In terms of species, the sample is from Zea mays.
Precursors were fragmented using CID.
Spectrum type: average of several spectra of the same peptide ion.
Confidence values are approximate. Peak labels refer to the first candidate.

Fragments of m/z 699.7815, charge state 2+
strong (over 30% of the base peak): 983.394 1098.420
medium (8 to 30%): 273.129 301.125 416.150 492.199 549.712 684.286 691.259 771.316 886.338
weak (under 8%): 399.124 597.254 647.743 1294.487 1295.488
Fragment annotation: {"y5+": 597.254, "y6+ +S": 684.286, "y7+ +S": 771.316, "y8+ +D": 886.338, "y9+ +P": 983.394, "y9++": 492.199, "y10+ +D": 1098.420, "y10++": 549.712, "b2+ +NW": 301.125, "b3+ +D": 416.150, "b3-NH3+": 399.124, "a2+": 273.129, "parent-NH3++": 691.259}
Peptide: NWDPDSSSYGDR
Confidence in the match: confident
Modified residues: none
Share of listed intensity explained: 95%
Stretches of unproven order: N1-W2, S8-R12